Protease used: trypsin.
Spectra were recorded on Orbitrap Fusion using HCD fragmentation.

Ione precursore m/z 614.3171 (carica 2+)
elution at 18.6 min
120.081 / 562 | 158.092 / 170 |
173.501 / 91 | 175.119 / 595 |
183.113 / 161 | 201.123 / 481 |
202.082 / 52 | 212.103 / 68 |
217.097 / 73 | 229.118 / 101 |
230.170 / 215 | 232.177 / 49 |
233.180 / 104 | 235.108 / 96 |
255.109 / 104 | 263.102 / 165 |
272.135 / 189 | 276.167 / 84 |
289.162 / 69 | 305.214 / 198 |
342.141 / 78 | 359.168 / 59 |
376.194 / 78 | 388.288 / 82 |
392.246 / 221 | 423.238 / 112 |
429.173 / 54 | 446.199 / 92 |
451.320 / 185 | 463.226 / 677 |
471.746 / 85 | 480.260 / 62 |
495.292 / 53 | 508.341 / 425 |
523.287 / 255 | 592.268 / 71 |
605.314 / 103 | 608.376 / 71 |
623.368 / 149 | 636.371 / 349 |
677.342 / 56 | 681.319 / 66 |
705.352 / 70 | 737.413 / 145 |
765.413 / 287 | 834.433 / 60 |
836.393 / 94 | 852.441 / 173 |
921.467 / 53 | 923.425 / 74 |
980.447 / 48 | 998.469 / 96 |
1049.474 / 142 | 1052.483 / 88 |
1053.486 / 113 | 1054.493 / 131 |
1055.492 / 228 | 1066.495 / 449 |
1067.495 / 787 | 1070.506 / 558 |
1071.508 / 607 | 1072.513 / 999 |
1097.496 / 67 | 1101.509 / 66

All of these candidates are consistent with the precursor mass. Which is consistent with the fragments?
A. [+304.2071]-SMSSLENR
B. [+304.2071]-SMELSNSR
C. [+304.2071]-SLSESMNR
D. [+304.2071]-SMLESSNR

Choice D, [+304.2071]-SMLESSNR. The counts of b and y ions that match are 6 for A, 9 for B, 4 for C and 12 for D.

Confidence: 0.99
Peak identities: 158.09 = y1-NH3; 175.12 = y1; 272.14 = y2-NH3; 289.16 = y2; 305.21 = cleaved tag; 359.17 = y3-NH3; 376.19 = y3; 392.25 = b1; 446.20 = y4-NH3; 463.23 = y4; 495.29 = a2; 523.29 = b2; 592.27 = y5; 605.31 = prec-H2O^2+; 608.38 = a3; 636.37 = b3; 705.35 = y6; 765.41 = b4; 834.43 = b5-H2O; 836.39 = y7; 852.44 = b5; 921.47 = b6-H2O